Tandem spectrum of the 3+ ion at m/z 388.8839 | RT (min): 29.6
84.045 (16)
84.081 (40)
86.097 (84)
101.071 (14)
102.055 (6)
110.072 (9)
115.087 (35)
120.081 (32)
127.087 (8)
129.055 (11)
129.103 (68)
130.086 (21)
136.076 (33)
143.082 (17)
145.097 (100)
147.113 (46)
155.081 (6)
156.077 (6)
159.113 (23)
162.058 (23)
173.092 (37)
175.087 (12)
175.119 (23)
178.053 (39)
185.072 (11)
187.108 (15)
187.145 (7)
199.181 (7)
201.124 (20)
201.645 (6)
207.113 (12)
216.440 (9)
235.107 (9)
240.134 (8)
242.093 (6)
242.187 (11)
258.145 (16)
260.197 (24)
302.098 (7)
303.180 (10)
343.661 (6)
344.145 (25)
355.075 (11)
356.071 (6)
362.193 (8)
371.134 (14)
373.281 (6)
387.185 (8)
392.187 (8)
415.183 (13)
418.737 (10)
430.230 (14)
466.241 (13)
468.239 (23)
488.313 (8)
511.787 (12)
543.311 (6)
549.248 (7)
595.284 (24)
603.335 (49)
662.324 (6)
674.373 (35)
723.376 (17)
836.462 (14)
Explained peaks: 84.05 = imm. E-H2O, 84.08 = imm. K-NH3, 86.10 = imm. L/I, 102.06 = imm. E, 115.09 = a2, 136.08 = imm. Y, 143.08 = b2, 175.12 = y1, 240.13 = ASV-H2O internal, 258.15 = ASV internal, 303.18 = y3, 362.19 = y6²⁺, 418.74 = y7²⁺, 466.24 = y4, 511.79 = y9²⁺, 595.28 = y5, 723.38 = y6, 836.46 = y7
Call: AASVLKEYGAR (99%)
Formula: C51H85N15O16
Calculated mass: 1163.6299 Da
Taxon: Ectocarpus siliculosus
Observed mass: 1163.630 Da
Residues the ladder does not order: S3-V4, G9-A10

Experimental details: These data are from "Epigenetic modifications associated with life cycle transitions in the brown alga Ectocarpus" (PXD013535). Sample from Ectocarpus siliculosus. The peptides result from digestion with trypsin. Spectra were recorded on Q Exactive HF-X using HCD fragmentation.